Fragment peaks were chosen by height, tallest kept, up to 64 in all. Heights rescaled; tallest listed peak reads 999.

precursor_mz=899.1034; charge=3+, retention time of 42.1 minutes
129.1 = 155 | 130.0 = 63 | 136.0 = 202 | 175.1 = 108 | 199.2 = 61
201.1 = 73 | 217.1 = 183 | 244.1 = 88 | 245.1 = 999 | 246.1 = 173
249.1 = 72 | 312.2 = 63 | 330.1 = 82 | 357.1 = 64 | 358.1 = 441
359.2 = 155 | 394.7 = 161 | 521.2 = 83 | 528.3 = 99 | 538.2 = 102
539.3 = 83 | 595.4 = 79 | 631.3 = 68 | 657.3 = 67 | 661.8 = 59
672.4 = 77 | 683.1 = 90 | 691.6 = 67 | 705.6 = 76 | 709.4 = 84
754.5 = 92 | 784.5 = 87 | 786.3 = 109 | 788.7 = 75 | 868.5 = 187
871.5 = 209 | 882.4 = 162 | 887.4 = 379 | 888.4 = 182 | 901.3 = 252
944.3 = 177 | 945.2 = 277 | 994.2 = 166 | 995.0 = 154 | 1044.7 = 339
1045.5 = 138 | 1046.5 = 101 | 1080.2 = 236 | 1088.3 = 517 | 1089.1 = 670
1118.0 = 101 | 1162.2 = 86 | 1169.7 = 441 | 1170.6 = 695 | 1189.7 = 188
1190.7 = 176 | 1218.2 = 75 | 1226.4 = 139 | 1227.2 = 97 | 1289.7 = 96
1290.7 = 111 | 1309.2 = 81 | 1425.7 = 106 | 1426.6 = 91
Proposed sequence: DEIYSTVNNAYHVSSKPEGNELTK
P(correct): 99%
Could also be: -
Bonds covered: 9 of 23 | Residues whose order the peaks leave open: V7-Y11, H12-V13, S14-K16, P17-K24
Fragment assignments: {"b2": 245.1, "y20++": 1088.3, "y21++": 1169.7, "b3": 358.1, "y8": 887.4, "y19++": 1044.7, "imm. Y": 136.0, "y11": 1189.7, "a2": 217.1, "y8 isotope": 888.4, "y17++ or b17-H2O++": 944.3, "y11 isotope": 1190.7, "y18++": 994.2, "b3 isotope": 359.2, "y1-H2O": 129.1, "y22++": 1226.4, "y23++": 1290.7, "y13": 1425.7, "y13 isotope": 1426.6, "b6": 709.4, "b4": 521.2, "a3": 330.1, "y11++": 595.4}

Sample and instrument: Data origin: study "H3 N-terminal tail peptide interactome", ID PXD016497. Species: Xenopus laevis. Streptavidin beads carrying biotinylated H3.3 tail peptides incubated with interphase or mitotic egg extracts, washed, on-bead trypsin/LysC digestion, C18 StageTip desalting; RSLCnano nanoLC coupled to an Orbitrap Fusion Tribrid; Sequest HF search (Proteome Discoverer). Conditions of this sample: material: egg extract; extract: biotinylated H3.3 N-terminal tail peptide pull-down, streptavidin beads. The enzyme used for digestion was trypsin. Method used for fragmentation: HCD. Fragment tolerance: 0.5 m/z.